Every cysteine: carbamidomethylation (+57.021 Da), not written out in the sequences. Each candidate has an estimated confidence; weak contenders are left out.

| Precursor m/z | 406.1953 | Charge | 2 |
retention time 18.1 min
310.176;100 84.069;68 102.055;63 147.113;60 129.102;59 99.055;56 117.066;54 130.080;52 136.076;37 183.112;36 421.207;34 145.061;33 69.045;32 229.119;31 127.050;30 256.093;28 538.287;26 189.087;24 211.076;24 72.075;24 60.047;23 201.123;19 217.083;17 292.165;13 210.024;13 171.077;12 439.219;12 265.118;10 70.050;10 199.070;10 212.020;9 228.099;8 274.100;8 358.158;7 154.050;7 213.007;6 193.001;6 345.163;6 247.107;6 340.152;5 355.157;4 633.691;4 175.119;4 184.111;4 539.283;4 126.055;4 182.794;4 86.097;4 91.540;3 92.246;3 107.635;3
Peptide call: GSEVEYK (0.98)
Mods: none
Calculated mass: 810.3759 Da
Precursor mass error: +0.1 ppm
Matched intensity: 51%
Order not fixed by the main ion series: G1-S2
Marked peaks:
- 102.055: imm E
- 117.066: a2
- 127.050: b2-18
- 129.102: y1-18
- 136.076: imm Y
- 145.061: b2
- 147.113: y1
- 256.093: b3-18
- 274.100: b3
- 292.165: y2-18
- 310.176: y2
- 340.152: int. EVE-18
- 358.158: int. EVE
- 421.207: y3-18
- 439.219: y3
- 538.287: y4

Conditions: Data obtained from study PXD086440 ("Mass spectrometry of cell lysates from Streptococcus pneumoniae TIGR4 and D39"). Species in the dataset: Streptococcus pneumoniae TIGR4 and Streptococcus pneumoniae D39. The digest was prepared with trypsin. MS instrument: Q Exactive HF.